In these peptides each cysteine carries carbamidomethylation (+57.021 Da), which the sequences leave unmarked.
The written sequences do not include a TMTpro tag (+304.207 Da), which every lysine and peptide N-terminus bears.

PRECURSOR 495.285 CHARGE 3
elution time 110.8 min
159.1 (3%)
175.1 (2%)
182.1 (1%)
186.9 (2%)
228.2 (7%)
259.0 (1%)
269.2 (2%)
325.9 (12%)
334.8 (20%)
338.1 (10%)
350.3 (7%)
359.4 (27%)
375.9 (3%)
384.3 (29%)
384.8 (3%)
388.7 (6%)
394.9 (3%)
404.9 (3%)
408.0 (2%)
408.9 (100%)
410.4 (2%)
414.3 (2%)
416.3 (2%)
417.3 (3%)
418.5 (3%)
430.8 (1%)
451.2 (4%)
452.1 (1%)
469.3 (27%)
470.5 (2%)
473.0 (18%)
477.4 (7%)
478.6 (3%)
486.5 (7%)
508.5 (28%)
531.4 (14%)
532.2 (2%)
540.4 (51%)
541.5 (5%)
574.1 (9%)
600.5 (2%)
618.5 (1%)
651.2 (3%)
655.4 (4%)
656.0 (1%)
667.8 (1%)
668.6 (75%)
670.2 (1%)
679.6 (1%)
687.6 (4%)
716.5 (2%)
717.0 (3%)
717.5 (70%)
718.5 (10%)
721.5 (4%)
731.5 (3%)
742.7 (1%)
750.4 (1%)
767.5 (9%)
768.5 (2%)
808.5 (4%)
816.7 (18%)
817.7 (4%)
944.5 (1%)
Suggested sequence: ILWVQAMYR
Reliability: high, 99%
PTMs: only the fixed ones; Theoretical neutral mass: 1482.8342 Da; Matched intensity: 82%; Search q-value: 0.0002; Measured neutral mass: 1482.833 Da
Explained peaks:
m/z 338.1: y2 +YR
m/z 469.3: y3 +M
m/z 540.4: y4 +A
m/z 668.6: y5 +Q
m/z 334.8: y5²⁺
m/z 767.5: y6 +V
m/z 384.3: y6²⁺
m/z 477.4: y7²⁺ +W
m/z 531.4: b2 +IL
m/z 717.5: b3 +W
m/z 359.4: b3²⁺
m/z 816.7: b4 +V
m/z 408.9: b4²⁺
m/z 473.0: b5²⁺ +Q
m/z 508.5: b6²⁺ +A
m/z 574.1: b7²⁺ +M
m/z 451.2: y3-H2O
m/z 159.1: immonium W
m/z 452.1: y3-H2O iso1
m/z 532.2: b2 iso1
m/z 541.5: y4 iso1
m/z 718.5: b3 iso1
m/z 768.5: y6 iso1
m/z 817.7: b4 iso1

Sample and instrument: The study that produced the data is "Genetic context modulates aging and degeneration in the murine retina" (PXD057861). In terms of species, the sample is from Mus musculus. Recorded for this sample: material: retina; mixed conditions: nine mouse strains at 4, 12 and 18 months, both sexes, plus pooled carrier channel. Peptides were generated by digestion with trypsin. Fragment spectra were generated by CID and measured on Orbitrap Eclipse. Fragment m/z values are accurate only to about 0.5.